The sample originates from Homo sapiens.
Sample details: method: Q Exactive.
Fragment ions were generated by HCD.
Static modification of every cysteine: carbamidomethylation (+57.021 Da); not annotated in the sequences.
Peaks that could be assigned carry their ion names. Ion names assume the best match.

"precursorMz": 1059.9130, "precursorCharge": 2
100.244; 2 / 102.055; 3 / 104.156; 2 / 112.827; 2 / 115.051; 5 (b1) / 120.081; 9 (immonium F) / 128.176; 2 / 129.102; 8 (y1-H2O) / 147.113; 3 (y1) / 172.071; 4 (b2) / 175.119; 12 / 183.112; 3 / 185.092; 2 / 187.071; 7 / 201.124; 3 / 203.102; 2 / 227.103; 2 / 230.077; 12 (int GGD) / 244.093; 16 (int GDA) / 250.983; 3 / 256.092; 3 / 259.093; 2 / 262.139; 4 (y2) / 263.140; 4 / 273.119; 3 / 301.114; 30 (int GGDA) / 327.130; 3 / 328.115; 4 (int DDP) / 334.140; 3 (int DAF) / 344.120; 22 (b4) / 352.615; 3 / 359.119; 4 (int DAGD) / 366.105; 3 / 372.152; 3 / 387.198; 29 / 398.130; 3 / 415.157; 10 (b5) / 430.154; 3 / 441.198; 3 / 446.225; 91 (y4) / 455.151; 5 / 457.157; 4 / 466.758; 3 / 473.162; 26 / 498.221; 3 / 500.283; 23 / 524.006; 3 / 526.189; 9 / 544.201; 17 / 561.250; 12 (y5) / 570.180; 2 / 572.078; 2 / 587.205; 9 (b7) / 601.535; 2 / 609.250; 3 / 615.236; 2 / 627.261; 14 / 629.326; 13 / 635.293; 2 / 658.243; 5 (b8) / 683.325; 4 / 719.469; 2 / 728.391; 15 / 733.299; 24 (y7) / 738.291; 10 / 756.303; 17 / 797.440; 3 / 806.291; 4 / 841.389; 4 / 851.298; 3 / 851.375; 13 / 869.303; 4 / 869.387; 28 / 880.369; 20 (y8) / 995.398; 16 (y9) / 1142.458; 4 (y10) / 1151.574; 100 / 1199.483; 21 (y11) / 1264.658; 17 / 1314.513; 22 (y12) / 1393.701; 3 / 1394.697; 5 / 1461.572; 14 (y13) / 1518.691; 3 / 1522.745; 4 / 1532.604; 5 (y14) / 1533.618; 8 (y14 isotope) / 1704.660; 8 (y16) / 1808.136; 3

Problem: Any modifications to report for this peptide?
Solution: Yes, report carbamylation on the N-terminus.

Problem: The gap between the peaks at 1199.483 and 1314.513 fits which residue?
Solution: The gap amounts to 115.030; the matching residue is aspartate (D) at residue mass 115.027.

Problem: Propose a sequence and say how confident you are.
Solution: (carb)-AGGDAGDAFDGFDFGDDPSDK - secure